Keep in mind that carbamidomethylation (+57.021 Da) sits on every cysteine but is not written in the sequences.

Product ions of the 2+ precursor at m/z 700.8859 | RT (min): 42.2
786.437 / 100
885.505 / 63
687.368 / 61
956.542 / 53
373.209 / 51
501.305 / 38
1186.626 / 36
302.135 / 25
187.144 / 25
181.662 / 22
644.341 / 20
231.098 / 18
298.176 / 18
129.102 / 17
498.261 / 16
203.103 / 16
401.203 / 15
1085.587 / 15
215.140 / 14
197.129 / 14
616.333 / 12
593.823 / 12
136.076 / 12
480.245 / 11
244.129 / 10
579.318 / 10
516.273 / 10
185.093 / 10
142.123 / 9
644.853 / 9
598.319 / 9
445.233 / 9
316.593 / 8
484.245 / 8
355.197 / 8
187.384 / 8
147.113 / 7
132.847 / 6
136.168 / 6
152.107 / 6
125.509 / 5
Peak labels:
147.113  y(1)
373.209  y(3)
501.305  y(4)
616.333  y(5)
687.368  y(6)
786.437  y(7)
885.505  y(8)
956.542  y(9)
1085.587  y(10)
1186.626  y(11)
593.823  y(11)++
644.341  y(12)++
215.140  b(2)
445.233  b(4)
516.273  b(5)
129.102  y(1)-H2O
355.197  y(3)-H2O
598.319  y(5)-H2O
197.129  b(2)-H2O
298.176  b(3)-H2O
498.261  b(5)-H2O
187.144  a(2)
185.093  internal-TT-H2O
203.103  internal-TT
231.098  internal-TE
244.129  internal-DK
302.135  internal-TEA
401.203  internal-TEAV
Putative IDs:
1. LTTEAVVADKPEK, 99%
Mods: none | Formula: C61H105N15O22 | Calculated monoisotopic mass: 1399.7559 Da | Precursor error: +1.0 ppm | Bond coverage: 11 of 12 | Protein match: Chaperonin GroEL 2 (groEL2, P9WPE7) | Protein's organism: Mycobacterium tuberculosis | Peptide ends: one end was not made by the enzyme | Stretches of unproven order: P11-E12

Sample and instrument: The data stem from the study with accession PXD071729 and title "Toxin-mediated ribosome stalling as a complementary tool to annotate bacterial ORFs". This one is from Mycobacterium tuberculosis H37Rv. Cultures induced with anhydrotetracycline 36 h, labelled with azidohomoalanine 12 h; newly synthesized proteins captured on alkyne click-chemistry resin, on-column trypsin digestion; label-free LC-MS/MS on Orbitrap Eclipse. The peptides result from digestion with trypsin. Which instrument? Orbitrap Eclipse.